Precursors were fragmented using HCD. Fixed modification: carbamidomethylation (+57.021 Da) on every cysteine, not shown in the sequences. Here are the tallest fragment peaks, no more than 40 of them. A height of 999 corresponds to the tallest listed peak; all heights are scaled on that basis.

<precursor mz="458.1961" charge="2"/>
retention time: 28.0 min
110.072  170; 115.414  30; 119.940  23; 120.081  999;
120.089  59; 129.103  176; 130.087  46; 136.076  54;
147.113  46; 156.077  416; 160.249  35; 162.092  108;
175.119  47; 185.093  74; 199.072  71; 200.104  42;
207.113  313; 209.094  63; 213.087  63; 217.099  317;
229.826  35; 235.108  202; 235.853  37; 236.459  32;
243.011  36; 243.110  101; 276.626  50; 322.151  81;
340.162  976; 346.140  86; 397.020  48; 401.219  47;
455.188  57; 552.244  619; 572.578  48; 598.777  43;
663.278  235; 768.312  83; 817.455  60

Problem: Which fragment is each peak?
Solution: 156.08 -> y1 +H, 243.11 -> y2 +S, 340.16 -> y3 +P, 455.19 -> y4 +D, 552.24 -> y5 +P, 276.63 -> y5++, 768.31 -> y7 +SE, 235.11 -> b2 +FS, 322.15 -> y3-H2O, 663.28 -> y6-H2O, 217.10 -> b2-H2O, 346.14 -> b3-H2O, 207.11 -> a2, 185.09 -> int PS, 213.09 -> int PD, 110.07 -> H immonium, 120.08 -> F immonium

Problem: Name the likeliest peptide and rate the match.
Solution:
- FSEPDPSH (prob. 99%)

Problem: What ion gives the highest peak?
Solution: You are looking at F immonium at m/z 120.081, which corresponds to the immonium ion of phenylalanine.